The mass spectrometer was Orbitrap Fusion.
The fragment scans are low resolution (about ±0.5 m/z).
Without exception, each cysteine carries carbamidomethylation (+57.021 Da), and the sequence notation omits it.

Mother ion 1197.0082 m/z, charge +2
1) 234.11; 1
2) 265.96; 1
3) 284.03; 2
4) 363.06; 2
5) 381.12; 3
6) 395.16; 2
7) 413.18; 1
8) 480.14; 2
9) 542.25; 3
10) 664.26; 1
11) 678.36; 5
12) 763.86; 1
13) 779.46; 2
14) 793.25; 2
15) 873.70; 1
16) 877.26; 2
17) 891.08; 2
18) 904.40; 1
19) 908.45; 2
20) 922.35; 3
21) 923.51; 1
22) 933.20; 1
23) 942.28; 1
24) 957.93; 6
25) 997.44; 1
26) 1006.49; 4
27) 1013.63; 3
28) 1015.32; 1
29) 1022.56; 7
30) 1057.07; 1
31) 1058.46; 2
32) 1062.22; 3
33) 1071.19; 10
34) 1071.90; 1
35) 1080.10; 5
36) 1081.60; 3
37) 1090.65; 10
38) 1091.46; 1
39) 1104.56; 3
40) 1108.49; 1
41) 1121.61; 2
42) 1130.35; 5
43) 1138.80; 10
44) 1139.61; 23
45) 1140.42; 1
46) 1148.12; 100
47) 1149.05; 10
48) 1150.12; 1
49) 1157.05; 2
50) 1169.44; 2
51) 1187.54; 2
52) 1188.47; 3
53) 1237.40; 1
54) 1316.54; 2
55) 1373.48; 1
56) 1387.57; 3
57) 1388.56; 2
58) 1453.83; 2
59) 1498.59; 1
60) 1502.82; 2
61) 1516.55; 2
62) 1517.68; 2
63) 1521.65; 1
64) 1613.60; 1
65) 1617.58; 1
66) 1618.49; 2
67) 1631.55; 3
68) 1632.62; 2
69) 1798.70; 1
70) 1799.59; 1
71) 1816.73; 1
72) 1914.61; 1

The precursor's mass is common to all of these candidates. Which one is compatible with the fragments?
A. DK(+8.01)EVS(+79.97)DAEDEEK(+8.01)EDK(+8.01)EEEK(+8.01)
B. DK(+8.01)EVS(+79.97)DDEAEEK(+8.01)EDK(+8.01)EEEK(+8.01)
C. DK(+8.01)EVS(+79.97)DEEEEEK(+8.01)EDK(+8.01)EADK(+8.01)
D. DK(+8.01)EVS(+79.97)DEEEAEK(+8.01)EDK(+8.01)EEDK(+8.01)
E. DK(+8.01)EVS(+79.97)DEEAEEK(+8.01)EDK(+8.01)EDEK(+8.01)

Option B: DK(+8.01)EVS(+79.97)DDEAEEK(+8.01)EDK(+8.01)EEEK(+8.01). Matched b and y fragment ions: 16 for A, 19 for B, 12 for C, 17 for D and 17 for E.

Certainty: near certain, 99%
What each peak is: 284.03 y2, 381.12 b3, 395.16 y3-H2O, 480.14 b4, 542.25 y4, 664.26 b6-H3PO4, 678.36 y5, 793.25 y6, 922.35 y7, 923.51 y7 13C, 1022.56 y17-H3PO4++, 1058.46 y8, 1071.19 b18-H3PO4++ or y17++, 1090.65 y18-H3PO4++, 1108.49 b10-H3PO4, 1130.35 y18-H2O++, 1139.61 y18++, 1148.12 prec-H3PO4++, 1187.54 y9, 1237.40 b11-H3PO4, 1373.48 b12-H3PO4, 1387.57 y11, 1388.56 y11 13C, 1516.55 y12, 1517.68 y12 13C, 1617.58 b14-H3PO4, 1631.55 y13, 1632.62 y13 13C